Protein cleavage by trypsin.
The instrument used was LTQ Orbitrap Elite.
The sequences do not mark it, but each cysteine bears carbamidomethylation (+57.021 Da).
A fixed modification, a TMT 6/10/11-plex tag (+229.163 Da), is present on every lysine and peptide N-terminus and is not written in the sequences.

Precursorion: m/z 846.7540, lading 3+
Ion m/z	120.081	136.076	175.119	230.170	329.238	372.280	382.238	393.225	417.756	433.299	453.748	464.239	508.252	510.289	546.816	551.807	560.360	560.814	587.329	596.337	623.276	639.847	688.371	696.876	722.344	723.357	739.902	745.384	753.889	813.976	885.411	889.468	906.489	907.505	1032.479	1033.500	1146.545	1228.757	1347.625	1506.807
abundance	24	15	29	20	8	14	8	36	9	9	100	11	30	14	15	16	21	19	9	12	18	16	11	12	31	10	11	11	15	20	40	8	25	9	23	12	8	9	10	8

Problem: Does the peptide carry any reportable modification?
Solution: Negative.

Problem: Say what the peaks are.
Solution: y1 175.119, y3 393.225, y4 508.252, y5 623.276, y6 722.344, y7 885.411, y8 1032.479, b5 906.489, b5 2+ 453.748, b6 2+ 510.289, b7 2+ 560.814, b8 2+ 596.337, b9 2+ 639.847, b10 2+ 696.876, b11 2+ 753.889, b5-NH3 889.468, b7-H2O 2+ 551.807, b8-H2O 2+ 587.329, b11-NH3 2+ 745.384, imm(F) 120.081, imm(Y) 136.076, cleaved tag 230.170

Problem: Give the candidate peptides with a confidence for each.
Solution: REYLDLTASNNFYVDDFAR
Assignment confidence: very strong, 99%